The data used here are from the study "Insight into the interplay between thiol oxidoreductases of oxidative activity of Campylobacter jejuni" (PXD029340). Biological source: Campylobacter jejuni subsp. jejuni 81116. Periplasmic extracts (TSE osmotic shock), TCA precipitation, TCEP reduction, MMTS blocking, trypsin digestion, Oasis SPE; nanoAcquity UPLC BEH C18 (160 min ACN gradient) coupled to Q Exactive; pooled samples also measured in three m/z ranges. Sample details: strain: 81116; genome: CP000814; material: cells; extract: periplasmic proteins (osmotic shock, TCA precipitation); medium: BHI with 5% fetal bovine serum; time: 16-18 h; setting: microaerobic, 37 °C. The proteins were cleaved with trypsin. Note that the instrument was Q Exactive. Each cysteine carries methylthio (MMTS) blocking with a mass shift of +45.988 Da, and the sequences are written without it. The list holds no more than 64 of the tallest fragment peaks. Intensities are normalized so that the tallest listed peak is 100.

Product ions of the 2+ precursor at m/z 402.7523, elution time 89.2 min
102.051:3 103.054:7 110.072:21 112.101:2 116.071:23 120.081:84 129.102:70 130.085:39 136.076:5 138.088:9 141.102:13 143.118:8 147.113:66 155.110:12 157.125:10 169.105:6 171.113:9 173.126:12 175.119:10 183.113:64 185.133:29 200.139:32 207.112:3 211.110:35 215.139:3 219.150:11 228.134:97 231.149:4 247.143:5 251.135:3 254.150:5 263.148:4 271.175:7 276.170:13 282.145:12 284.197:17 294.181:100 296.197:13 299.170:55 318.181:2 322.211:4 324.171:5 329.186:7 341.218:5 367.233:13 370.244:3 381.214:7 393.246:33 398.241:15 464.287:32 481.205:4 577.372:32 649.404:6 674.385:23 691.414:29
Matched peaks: 147.113: y1 +K; 294.181: y2 +F; 393.246: y3 +V; 464.287: y4 +A; 577.372: y5 +L; 691.414: y6 +N; 228.134: b2 +LN; 341.218: b3 +L; 129.102: y1-H2O; 130.085: y1-NH3; 276.170: y2-H2O; 674.385: y6-NH3; 211.110: b2-NH3; 200.139: a2; 143.118: int(AV-CO); 171.113: int(AV); 219.150: int(VF-CO); 247.143: int(VF); 284.197: int(LAV); 299.170: int(NLA); 318.181: int(AVF); 398.241: int(NLAV); 120.081: immonium F
Shortlist:
- LNLAVFK	99%
PTMs: none
Calculated monoisotopic mass: 803.4905 Da
Share of listed intensity explained: 71%
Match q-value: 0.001
From protein: Bifunctional protein GlmU (glmU, A8FLN0)
Protein positions: 121-127
Observed mass: 803.490 Da
Residues whose order the peaks leave open: none